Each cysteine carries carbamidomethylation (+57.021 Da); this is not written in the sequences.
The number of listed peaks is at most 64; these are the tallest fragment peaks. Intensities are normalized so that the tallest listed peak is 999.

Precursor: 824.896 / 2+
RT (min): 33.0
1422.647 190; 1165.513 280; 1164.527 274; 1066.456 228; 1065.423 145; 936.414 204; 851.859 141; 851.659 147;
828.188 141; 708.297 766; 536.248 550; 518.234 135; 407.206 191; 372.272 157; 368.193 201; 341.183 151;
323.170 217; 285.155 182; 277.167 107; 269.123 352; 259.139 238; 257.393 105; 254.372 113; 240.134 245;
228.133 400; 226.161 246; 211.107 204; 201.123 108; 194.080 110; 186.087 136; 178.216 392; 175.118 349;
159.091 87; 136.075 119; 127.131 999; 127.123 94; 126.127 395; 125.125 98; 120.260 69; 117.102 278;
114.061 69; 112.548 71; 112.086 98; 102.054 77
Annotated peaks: y1 175.118; y3 407.206; y4 536.248; y6 708.297; y8 936.414; y10 1164.527; b2 228.133; b3 285.155; y2-NH3 259.139; y4-H2O 518.234; b2-NH3 211.107; b4-H2O 368.193; E immonium 102.054; R-NH3 immonium 112.086
Leading candidate: VQGTVVELDGDEMTR (high, 99%)
Modified residues: none | Molecular formula: C67H113N19O27S | Theoretical neutral mass: 1647.7774 Da | Intensity explained: 39% | Bond coverage: 8 of 14 | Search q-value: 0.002 | Protein: Isocitrate dehydrogenase [NADP] (KCV87_23585, A0AA45L3U5) | Species: Actinosynnema pretiosum

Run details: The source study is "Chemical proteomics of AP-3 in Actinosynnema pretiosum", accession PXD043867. The sample was taken from Actinosynnema pretiosum. Recorded for this sample: strain: ATCC 31280; material: mycelium cell lysate; genotype: wild type; extract: photoaffinity probe pull-down, streptavidin enrichment; tmt mix: dead-YNE control probe (126) and QG-YNE AP-3 probe (127). Proteolysis: trypsin. The spectra come from Orbitrap Fusion Lumos, and fragmentation was by HCD.